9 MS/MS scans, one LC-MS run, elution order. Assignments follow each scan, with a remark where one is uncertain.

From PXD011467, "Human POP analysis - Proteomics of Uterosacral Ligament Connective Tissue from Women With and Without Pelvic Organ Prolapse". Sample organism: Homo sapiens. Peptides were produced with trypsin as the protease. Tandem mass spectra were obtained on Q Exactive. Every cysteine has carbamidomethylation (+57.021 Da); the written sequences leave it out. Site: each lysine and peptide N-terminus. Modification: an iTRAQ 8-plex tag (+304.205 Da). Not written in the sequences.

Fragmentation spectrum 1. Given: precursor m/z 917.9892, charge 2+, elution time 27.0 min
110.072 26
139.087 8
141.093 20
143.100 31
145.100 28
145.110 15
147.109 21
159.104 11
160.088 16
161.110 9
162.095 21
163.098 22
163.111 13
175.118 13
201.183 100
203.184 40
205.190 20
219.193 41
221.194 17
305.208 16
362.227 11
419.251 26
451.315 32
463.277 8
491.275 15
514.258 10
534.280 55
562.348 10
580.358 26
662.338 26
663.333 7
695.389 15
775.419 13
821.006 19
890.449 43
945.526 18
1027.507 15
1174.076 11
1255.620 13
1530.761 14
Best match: NN(deam)QIDHIDEK
Certainty: very high
Theoretical neutral mass: 1833.9682 Da
Bonds covered: 9 of 9
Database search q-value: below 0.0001
Taxon: Homo sapiens
Residues whose order the peaks leave open: none
Matched peaks:
534.280: b2
890.449: b5
451.315: y1
662.338: b3
110.072: immonium H
580.358: y2
419.251: b1
945.526: y5
1027.507: b6
695.389: y3
1255.620: b8
775.419: b4
514.258: b6²⁺
562.348: y2-H2O

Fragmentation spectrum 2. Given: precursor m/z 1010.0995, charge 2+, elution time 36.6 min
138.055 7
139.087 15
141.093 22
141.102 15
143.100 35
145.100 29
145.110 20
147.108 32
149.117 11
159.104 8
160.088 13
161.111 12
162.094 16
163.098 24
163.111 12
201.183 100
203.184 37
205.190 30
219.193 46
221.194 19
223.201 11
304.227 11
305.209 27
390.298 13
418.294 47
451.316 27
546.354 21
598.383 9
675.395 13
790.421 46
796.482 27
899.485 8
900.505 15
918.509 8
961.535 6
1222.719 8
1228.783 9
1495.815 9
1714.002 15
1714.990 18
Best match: LQEDKPTFK as its M+1 isotope
Certainty: very high
Theoretical neutral mass: 2017.1976 Da
Bonds covered: 7 of 8
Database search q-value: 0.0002
Taxon: Homo sapiens
Residues whose order the peaks leave open: P6-T7
Matched peaks:
418.294: b1
790.421: b4
451.316: y1
305.209: cleaved tag
796.482: y4
546.354: b2
675.395: b3
390.298: a1
1228.783: y5
598.383: y2
1222.719: b5

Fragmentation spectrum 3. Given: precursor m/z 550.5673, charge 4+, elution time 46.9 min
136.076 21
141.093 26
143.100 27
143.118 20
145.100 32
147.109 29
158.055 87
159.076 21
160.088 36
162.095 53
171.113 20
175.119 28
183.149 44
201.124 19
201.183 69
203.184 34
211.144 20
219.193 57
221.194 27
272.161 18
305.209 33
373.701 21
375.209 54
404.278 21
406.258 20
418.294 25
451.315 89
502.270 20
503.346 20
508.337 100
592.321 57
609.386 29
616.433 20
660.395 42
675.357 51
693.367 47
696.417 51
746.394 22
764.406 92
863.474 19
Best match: TADTAVTGLASPLSTGK as its M+1 isotope
Certainty: very high
Theoretical neutral mass: 2197.2415 Da
Bonds covered: 9 of 16
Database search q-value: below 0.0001
Taxon: Homo sapiens
Residues whose order the peaks leave open: A2-D3, T7-L13
Matched peaks:
508.337: y2
764.406: b5
451.315: y1
592.321: b3
675.357: b4-H2O
696.417: y4
693.367: b4
305.209: cleaved tag
609.386: y3
746.394: b5-H2O
406.258: b1
863.474: b6
272.161: internal-TAV

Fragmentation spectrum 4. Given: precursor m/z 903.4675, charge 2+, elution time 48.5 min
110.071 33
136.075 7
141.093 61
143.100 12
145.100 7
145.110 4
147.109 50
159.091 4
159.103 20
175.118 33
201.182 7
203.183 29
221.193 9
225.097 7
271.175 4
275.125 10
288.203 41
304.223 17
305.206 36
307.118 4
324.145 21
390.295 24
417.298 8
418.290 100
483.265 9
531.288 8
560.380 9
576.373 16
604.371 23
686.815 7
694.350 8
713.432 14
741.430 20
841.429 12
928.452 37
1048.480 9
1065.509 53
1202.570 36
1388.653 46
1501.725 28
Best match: IWHHSFYNELR
Certainty: very high
Theoretical neutral mass: 1804.9316 Da
Bonds covered: 9 of 10
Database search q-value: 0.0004
Residues whose order the peaks leave open: N8-E9
Matched peaks:
1065.509: y8
1388.653: y10
288.203: y2
928.452: y7
1202.570: y9
110.071: immonium H
175.118: y1
1501.725: b9-NH3
604.371: b2
324.145: internal-WH
741.430: b3
713.432: a3
275.125: internal-HH
483.265: b5²⁺
1048.480: y8-NH3
694.350: y5
531.288: y4
225.097: internal-HS
136.075: immonium Y
271.175: y2-NH3
159.091: immonium W

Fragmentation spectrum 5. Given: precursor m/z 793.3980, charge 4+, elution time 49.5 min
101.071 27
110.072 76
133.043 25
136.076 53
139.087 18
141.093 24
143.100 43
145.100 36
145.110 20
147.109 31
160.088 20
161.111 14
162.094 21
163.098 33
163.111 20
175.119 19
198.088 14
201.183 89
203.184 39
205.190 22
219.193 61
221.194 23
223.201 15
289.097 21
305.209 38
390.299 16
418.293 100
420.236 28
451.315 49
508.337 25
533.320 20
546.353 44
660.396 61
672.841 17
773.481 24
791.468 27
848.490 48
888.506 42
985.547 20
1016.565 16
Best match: IQNLDQSCQGTYICQAHGPWGK as its M+1 isotope
Certainty: very high
Theoretical neutral mass: 3168.5694 Da
Bonds covered: 12 of 21
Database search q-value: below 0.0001
Taxon: Homo sapiens
Residues whose order the peaks leave open: S7-I13, C14-A16, P19-W20
Matched peaks:
418.293: b1
110.072: immonium H
660.396: b3
136.076: immonium Y
451.315: y1
848.490: y5
546.353: b2
888.506: b5
305.209: cleaved tag
101.071: immonium Q
791.468: y4
508.337: y2
133.043: immonium C(cam)
773.481: b4
289.097: internal-CQ
985.547: y6
672.841: y9²⁺
1016.565: b6
390.299: a1

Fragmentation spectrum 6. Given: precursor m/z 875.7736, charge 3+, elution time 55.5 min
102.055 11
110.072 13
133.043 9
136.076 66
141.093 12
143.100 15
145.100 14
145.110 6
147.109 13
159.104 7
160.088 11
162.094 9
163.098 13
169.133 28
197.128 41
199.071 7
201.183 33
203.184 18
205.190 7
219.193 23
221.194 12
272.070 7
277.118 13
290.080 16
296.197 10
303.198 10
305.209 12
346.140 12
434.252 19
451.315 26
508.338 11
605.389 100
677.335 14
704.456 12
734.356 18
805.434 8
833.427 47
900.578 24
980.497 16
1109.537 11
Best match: EAGDGVFECEYYPVVPGK as its M+1 isotope
Certainty: very high
Theoretical neutral mass: 2623.3090 Da
Bonds covered: 11 of 17
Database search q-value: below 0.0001
Taxon: Homo sapiens
Residues whose order the peaks leave open: A2-D4, C9-Y12, P13-V14
Matched peaks:
605.389: y3
136.076: immonium Y
833.427: b6
197.128: internal-PV
169.133: internal-PV-CO
451.315: y1
900.578: y6
434.252: b1
734.356: b5
290.080: internal-EC
980.497: b7
677.335: b4
277.118: internal-FE
704.456: y4
305.209: cleaved tag
1109.537: b8
102.055: immonium E
508.338: y2
303.198: y3²⁺
296.197: internal-PVV
133.043: immonium C(cam)
805.434: a6
272.070: internal-EC-H2O

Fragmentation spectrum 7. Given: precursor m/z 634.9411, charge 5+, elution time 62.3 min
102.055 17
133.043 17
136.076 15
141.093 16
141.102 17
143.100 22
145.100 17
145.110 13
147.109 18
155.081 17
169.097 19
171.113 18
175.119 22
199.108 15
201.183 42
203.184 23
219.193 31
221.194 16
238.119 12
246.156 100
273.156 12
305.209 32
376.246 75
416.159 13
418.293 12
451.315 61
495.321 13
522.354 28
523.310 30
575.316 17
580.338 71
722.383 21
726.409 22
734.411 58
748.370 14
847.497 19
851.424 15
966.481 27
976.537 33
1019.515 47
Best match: AFGPGLEPTGCIVDKPAEFTIDAR as its M+1 isotope
Certainty: very high
Theoretical neutral mass: 3168.6739 Da
Bonds covered: 12 of 23
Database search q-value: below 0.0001
Taxon: Homo sapiens
Residues whose order the peaks leave open: F2-G3, P4-G5, P8-D14, P16-A17, T20-D22
Matched peaks:
246.156: y2
376.246: b1
580.338: b3
734.411: b5
1019.515: y9
976.537: b7
726.409: y10²⁺
175.119: y1
722.383: y6
847.497: b6
169.097: internal-PA
171.113: internal-GL
102.055: immonium E
575.316: y5
141.102: internal-PA-CO
133.043: immonium C(cam)
155.081: internal-GP
199.108: internal-PT
851.424: y7
416.159: internal-PTGC
495.321: a2

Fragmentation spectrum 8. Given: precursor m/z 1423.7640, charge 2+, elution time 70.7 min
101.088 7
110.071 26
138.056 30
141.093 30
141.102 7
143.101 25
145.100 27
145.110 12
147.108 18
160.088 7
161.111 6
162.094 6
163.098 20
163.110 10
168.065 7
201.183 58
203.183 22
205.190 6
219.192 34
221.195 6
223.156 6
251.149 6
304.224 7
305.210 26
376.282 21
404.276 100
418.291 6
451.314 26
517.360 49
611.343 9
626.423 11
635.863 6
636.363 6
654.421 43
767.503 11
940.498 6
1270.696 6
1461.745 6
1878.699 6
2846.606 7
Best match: VIHLQFNNIASITDDTFCK as its M+2 isotope
Certainty: high
Theoretical neutral mass: 2843.5101 Da
Bonds covered: 7 of 18
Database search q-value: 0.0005
Taxon: Homo sapiens
Residues whose order the peaks leave open: Q5-N8, I9-F17
Matched peaks:
404.276: b1
517.360: b2
654.421: b3
110.071: immonium H
305.210: cleaved tag
451.314: y1
376.282: a1
767.503: b4
626.423: a3
611.343: y2
1270.696: b8
251.149: internal-IH

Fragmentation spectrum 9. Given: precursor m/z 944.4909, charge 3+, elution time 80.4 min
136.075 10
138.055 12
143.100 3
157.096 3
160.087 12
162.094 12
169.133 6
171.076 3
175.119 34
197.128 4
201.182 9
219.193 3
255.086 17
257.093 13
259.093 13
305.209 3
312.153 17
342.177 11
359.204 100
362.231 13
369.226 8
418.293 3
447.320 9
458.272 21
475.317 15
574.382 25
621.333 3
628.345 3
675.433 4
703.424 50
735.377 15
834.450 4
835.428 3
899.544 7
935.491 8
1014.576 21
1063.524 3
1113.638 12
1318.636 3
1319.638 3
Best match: GLVEPVDVVDN(-nh3)ADGTQTVNYVPSR
Certainty: very low
Runners-up: GLVEPVDVVDNADGTQ(-nh3)TVNYVPSR [very low]
The fragments leave the site open.
Matched peaks, taking the likeliest candidate:
359.204: y3
703.424: b4
175.119: y1
574.382: b3
458.272: y4
1014.576: b7
312.153: internal-PVD
735.377: y6
475.317: b2
362.231: b1
1113.638: b8
342.177: y3-NH3
136.075: immonium Y
447.320: a2
935.491: y8
899.544: b6
169.133: internal-PV-CO
675.433: a4
834.450: y7
197.128: internal-PV
1319.638: y12-NH3
621.333: y5
1318.636: y12-H2O